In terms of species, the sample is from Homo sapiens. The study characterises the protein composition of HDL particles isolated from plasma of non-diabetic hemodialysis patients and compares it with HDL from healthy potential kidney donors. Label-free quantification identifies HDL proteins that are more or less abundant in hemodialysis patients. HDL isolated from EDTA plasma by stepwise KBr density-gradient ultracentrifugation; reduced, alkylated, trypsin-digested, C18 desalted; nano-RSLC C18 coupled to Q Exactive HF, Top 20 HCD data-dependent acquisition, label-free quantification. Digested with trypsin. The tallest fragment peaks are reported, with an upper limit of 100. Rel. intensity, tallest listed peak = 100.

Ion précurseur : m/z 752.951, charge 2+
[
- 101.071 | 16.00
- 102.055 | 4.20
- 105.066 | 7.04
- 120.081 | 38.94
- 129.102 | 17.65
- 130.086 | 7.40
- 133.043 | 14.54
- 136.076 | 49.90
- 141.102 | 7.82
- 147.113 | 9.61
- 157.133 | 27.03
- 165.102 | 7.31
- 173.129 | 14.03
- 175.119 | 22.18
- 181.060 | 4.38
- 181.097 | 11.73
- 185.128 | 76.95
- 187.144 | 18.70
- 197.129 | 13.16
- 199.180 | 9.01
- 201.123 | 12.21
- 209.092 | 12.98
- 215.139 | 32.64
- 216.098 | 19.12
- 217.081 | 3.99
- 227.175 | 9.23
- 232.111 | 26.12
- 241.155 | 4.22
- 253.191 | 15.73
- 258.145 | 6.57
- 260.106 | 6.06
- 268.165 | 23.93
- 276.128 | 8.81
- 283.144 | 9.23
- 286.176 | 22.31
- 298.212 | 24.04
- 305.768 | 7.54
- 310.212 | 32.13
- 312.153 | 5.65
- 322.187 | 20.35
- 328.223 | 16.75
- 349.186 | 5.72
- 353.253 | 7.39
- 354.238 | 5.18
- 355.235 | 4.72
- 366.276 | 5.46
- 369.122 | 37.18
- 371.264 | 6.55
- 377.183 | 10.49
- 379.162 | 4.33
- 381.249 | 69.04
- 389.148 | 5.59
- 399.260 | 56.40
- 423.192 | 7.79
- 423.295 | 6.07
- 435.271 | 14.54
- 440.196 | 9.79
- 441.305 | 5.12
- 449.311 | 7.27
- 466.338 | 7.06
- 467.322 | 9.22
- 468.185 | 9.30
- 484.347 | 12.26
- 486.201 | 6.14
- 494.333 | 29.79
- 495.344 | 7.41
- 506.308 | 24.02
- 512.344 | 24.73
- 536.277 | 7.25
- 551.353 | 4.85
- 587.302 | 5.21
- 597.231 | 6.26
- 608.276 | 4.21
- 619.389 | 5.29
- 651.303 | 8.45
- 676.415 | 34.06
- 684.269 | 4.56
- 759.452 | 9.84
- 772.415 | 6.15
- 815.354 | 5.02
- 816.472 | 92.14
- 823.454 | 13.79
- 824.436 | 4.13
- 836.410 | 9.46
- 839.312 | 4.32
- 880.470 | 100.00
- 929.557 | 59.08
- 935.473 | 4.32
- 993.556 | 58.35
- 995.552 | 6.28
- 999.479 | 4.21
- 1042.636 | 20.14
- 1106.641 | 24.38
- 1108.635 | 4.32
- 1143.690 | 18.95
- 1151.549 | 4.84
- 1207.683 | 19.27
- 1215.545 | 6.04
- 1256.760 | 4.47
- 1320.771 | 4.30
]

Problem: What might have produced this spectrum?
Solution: IALTLLGM[Oxidation]GLALFR
Probability correct: 0.99
Other possibilities: none close

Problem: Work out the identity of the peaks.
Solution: y8 (880.470), y8-CH4SO (816.472), b2 (185.128), b4-H2O (381.249), y9-CH4SO (929.557), y9 (993.556), b4 (399.260), imm(F) (120.081), y6 (676.415), int. LT (215.139), int. LTL-H2O (310.212), b5-H2O (494.333), a2 (157.133), b5 (512.344), y10 (1106.641), b3 (298.212), y4 (506.308), int. ALT-H2O (268.165), int. ALT (286.176), y1 (175.119), y2 (322.187), y10-CH4SO (1042.636), y11 (1207.683), y11-CH4SO (1143.690), int. LT-CO (187.144), int. LTL (328.223), y3 (435.271), y7 (823.454), int. LT-H2O (197.129), a5 (484.347), y7-CH4SO (759.452), int. LL (227.175), int. LL-CO (199.180), a4 (371.264), y5 (619.389), int. LTLL (441.305), int. GLAL (355.235), y12 (1320.771)

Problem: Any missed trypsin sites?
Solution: No, none.